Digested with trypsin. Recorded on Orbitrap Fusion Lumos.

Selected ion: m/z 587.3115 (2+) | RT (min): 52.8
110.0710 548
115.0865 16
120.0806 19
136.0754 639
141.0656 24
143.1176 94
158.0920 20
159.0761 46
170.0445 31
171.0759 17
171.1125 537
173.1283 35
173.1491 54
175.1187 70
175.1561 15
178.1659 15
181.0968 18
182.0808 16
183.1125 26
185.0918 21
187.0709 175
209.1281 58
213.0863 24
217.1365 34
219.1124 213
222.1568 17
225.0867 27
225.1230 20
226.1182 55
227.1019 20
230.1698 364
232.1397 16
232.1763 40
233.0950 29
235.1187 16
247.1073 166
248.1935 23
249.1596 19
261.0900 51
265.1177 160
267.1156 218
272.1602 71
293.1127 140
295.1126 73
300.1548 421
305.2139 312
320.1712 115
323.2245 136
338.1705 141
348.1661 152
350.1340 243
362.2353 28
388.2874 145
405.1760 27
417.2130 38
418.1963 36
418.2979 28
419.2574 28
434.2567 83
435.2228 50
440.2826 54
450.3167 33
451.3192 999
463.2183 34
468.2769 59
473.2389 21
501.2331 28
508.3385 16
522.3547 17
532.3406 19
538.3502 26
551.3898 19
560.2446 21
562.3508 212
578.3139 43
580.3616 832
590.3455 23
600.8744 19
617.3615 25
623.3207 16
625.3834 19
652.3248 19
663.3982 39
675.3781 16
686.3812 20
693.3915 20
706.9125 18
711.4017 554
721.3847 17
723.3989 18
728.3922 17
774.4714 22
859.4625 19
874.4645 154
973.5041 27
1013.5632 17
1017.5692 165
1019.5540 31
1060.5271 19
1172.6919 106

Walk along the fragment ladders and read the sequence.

The precursor m/z of 587.3115 at charge 2+ translates to a neutral mass of 1172.608 Da.

The y ions, taken from the C-terminus, build up from water plus a proton (19.018):
y1 451.3192: +432.3014 = K(+304.21)
y2 580.3616: +129.0424 = E
y3 711.4017: +131.0401 = M
y4 874.4645: +163.0628 = Y
y ion 1060.5271: +186.0626 = a gap that fits W, or A + D, or E + G (order open)
Remaining mass between the last y ion and MH+: 113.09 = L/I

b ladder as read from the N-terminus, with a proton (1.007) as the base:
b2 171.1125: +170.1052 = a gap that fits A + V, or G + L/I (order open)
b3 300.1548: +129.0423 = E
b4 463.2183: +163.0635 = Y
What is left from the last b ion to MH+ less water: 692.39 = a stretch of undetermined residues

Across the two ladders, b 171.1125 to the complement of y 1060.5271: 57.02 = G

The sequence assigned to this spectrum is LGEYMEK[TMTpro], and its computed mass is 1172.607 Da. The masses do not tell L from I, so that choice is not read from the ladders.

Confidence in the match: very high, 99%
Annotation: Y immonium 136.08, a2 143.12, int(GE-CO) 159.08, b2 171.11, int(GE) 187.07, int(ME-CO) 233.10, int(ME) 261.09, int(EY-CO) 265.12, int(YM-CO) 267.12, a3 272.16, int(EY) 293.11, int(YM) 295.11, b3 300.15, cleaved tag 305.21, int(GEY) 350.13, a4 435.22, y1 451.32, b4 463.22, y2-H2O 562.35, y2 580.36, y3-H2O 693.39, y3 711.40, y4 874.46, y6 1060.53